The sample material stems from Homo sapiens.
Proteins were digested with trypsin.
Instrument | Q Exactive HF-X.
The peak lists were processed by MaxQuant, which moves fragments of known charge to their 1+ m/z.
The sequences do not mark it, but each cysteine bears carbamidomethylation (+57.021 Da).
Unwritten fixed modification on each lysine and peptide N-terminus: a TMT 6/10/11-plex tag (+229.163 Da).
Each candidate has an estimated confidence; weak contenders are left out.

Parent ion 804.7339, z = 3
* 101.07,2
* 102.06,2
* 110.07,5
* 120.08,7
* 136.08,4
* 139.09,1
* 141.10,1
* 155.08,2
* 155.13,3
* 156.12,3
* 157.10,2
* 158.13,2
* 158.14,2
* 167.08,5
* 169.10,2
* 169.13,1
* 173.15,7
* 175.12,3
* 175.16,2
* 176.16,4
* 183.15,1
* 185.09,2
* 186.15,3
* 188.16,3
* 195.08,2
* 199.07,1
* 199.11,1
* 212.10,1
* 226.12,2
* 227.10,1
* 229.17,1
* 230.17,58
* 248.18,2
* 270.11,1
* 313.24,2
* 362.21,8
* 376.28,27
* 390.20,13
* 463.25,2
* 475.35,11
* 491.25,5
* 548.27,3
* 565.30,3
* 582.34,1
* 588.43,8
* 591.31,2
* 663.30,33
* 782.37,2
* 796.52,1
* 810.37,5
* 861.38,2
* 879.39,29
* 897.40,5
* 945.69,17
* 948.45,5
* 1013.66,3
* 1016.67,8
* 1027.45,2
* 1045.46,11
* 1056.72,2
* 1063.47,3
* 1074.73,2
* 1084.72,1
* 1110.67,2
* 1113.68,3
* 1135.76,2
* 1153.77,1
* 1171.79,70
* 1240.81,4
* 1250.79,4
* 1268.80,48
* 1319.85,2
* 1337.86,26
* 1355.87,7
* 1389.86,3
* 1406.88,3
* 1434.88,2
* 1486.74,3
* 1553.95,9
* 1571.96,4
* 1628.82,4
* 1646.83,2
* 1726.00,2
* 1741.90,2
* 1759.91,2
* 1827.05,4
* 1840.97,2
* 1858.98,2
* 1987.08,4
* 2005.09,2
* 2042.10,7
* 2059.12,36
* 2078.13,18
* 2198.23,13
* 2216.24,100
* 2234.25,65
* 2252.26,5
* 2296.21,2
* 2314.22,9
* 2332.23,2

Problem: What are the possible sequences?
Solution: CTGDFS(ph)PS(ph)PEKLVK
P(correct): 99%

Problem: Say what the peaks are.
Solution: y1 = 376.28 | y2 = 475.35 | y3 = 588.43 | y4 = 945.69 | y5 = 1074.73 | y6 = 1171.79 | b1 = 390.20 | b2 = 491.25 | b3 = 548.27 | b4 = 663.30 | b5 = 810.37 | y5-H2O = 1056.72 | y6-H2O = 1153.77 | y7-H3PO4 = 1240.81 | y8-H3PO4 = 1337.86 | b6-H3PO4 = 879.39 | a1 = 362.21 | a2 = 463.25 | a5 = 782.37 | int. PEKLV = 796.52 | E immonium = 102.06 | F immonium = 120.08 | intact tag = 230.17

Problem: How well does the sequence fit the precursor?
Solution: Compared with the calculated m/z (804.7345), the error amounts to -0.8 ppm.